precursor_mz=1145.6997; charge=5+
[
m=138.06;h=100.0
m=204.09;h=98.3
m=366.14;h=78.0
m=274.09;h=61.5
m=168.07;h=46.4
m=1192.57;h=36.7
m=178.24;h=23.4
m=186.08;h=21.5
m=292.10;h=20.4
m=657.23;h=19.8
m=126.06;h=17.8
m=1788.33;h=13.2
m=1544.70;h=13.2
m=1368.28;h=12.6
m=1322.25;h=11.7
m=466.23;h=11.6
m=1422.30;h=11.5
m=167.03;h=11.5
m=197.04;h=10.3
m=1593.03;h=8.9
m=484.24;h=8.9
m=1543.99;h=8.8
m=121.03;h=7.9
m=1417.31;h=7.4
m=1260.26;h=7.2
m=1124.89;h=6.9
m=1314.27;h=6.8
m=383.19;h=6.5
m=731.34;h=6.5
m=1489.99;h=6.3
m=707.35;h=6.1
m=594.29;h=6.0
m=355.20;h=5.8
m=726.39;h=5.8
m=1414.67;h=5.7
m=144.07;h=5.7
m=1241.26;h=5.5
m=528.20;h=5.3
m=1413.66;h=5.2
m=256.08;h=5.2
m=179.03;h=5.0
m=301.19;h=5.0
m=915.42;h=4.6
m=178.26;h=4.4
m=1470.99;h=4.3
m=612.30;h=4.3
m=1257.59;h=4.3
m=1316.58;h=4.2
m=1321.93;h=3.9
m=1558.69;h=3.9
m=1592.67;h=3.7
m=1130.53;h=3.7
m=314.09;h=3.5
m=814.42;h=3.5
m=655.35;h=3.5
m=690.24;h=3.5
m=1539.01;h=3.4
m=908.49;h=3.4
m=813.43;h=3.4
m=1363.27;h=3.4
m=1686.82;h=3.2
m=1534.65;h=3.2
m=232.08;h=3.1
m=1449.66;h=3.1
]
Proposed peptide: FSLLGHASISC(+57.02)TVEN(+2350.83)ETIGVWRPSPPTC(+57.02)EK with an M+1 precursor
Posterior probability: 0.90
Next best: none
Modifications: carbamidomethylation on C11, an N-glycan of composition HexNAc4Hex5Fuc1NeuAc2 on N15 and carbamidomethylation on C28
Molecular formula: C237H376N46O112S2
Matched intensity: 66%
Bonds covered: 8 of 29
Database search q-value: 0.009
Taxon: Homo sapiens
Matched peaks: 138.06 ox HexNAc fragment | 144.07 ox HexNAc fragment | 168.07 ox HexNAc-2H2O | 186.08 ox HexNAc-H2O | 204.09 ox HexNAc | 274.09 ox NeuAc-H2O | 292.10 ox NeuAc | 366.14 ox HexHexNAc | 383.19 internal-SPPT | 528.20 ox Hex2HexNAc | 655.35 b(6) | 657.23 ox HexHexNAcNeuAc | 707.35 y(12)²⁺ | 726.39 b(7) | 731.34 y(6) | 813.43 b(8) | 814.42 y(14)²⁺ | 908.49 b(9)-H2O | 915.42 y(8) | 1124.89 Y0³⁺ | 1192.57 Y1³⁺ | 1241.26 Y1+Fuc³⁺ | 1257.59 y(10) | 1260.26 Y2³⁺ | 1686.82 Y0²⁺

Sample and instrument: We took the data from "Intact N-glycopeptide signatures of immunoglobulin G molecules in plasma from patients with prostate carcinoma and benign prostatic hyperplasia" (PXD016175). The sample was obtained from Homo sapiens. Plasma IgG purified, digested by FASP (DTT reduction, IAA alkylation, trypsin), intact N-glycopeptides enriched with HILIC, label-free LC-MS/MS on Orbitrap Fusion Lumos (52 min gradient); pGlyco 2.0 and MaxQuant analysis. Sample conditions: material: blood plasma, purified IgG; clinical group: prostate carcinoma; extract: HILIC N-glycopeptide enrichment. The proteins were cleaved with trypsin. Instrument = Orbitrap Fusion Lumos; fragmentation = HCD.